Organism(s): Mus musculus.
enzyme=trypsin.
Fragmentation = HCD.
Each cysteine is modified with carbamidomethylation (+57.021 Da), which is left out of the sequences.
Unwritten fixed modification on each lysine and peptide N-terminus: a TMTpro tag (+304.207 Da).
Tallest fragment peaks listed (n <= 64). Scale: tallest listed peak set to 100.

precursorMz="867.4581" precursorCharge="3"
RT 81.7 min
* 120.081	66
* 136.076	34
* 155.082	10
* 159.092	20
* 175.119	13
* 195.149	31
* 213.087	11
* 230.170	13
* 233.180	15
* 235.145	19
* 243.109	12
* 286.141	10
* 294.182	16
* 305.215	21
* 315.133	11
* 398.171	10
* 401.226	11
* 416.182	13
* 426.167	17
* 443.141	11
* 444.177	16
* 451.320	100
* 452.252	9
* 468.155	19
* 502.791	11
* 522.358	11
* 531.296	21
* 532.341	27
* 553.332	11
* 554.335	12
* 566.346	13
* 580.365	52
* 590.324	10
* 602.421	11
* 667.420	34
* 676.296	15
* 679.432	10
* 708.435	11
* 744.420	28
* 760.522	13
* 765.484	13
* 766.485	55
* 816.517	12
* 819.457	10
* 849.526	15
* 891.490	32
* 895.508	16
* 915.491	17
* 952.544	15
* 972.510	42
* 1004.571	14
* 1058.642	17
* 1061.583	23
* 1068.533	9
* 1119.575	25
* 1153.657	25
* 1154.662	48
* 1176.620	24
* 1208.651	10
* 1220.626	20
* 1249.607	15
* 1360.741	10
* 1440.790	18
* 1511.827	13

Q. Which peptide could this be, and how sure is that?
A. NLPDFLGDLASEEDSIEK
How sure: confident, 99%

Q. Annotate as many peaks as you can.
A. 120.081 = immonium F; 286.141 = internal LGD; 305.215 = intact tag; 451.320 = y(1); 532.341 = b(2); 580.365 = y(2); 744.420 = b(4); 891.490 = b(5); 895.508 = y(5); 1004.571 = b(6); 1061.583 = b(7); 1176.620 = b(8); 1360.741 = b(10)

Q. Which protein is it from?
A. Hamartin (Tsc1, Q9EP53), residues 455 to 472.